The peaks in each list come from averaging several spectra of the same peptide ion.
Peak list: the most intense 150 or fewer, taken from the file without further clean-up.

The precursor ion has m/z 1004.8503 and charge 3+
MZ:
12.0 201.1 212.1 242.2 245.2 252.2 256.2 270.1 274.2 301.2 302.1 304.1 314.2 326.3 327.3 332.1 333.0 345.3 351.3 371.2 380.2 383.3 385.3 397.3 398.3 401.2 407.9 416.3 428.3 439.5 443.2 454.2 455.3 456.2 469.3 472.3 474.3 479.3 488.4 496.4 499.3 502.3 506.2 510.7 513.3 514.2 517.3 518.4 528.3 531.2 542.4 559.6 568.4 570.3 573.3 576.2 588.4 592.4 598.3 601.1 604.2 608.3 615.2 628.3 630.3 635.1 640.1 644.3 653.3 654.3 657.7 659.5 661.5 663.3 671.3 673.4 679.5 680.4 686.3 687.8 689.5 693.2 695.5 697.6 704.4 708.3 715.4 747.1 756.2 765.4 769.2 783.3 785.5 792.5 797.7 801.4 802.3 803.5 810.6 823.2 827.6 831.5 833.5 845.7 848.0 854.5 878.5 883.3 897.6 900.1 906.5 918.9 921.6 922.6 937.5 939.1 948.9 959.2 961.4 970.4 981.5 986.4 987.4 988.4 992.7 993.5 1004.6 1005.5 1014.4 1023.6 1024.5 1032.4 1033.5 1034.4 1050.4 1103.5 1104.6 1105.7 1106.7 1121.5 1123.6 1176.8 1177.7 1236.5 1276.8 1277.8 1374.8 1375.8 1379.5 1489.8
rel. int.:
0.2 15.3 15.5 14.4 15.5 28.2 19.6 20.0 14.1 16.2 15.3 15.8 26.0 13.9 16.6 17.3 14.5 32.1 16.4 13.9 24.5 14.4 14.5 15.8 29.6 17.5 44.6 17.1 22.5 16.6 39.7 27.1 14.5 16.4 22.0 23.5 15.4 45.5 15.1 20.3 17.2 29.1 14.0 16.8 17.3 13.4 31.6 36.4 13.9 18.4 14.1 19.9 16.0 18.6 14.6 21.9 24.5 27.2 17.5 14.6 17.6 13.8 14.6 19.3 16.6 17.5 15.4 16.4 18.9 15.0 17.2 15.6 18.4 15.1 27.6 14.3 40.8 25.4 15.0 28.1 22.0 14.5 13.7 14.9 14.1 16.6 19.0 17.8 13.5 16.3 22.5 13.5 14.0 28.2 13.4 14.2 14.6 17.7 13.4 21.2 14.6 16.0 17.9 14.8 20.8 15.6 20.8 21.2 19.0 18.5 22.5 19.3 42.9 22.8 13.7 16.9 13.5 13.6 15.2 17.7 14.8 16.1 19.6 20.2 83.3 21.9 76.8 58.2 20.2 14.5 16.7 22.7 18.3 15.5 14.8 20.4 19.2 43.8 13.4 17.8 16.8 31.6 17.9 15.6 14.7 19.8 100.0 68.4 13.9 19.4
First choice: TTAAAC(cam)LMTEAPSFAN(deam)PTALAEL(+6)SIQVVK
Confidence in the match: high
Modifications: carbamidomethylation on C6, deamidation on N16 and a heavy SILAC label on L23
Chemical formula: C125[13C]6H216N32O44S2
Matched intensity: 26%
Backbone bonds with an ion: 16 of 28
Protein: Aspartate--tRNA ligase (aspS, P21889)
Taxon: Escherichia coli
Residues the ladder does not order: T1-A3, M8-E10, P12-S13, F14-A15, S24-K29
Fragment ions:
1374.8  y13
992.7  y9
1375.8  y13 isotope
1105.7  y10
921.6  y8
345.3  y3 or b4
1176.8  y11
398.3  b5-H2O
792.5  y7
671.3  b7-H2O
922.6  y8 isotope
689.5  b7
993.5  y9 isotope
576.2  b6
1103.5  b11-H2O
1277.8  y12
256.2  b3-H2O
1489.8  y14
918.9  b18++
1177.7  y11 isotope
1121.5  b11
416.3  b5
327.3  y3-H2O or b4-H2O
568.4  y5-H2O
854.5  y16++
1050.4  b10
673.4  y6
274.2  b3
1106.7  y10 isotope

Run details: In terms of species, the sample is from Escherichia coli. Ions fragmented via HCD. Fragments were measured at unit resolution, so match them within 0.5 m/z.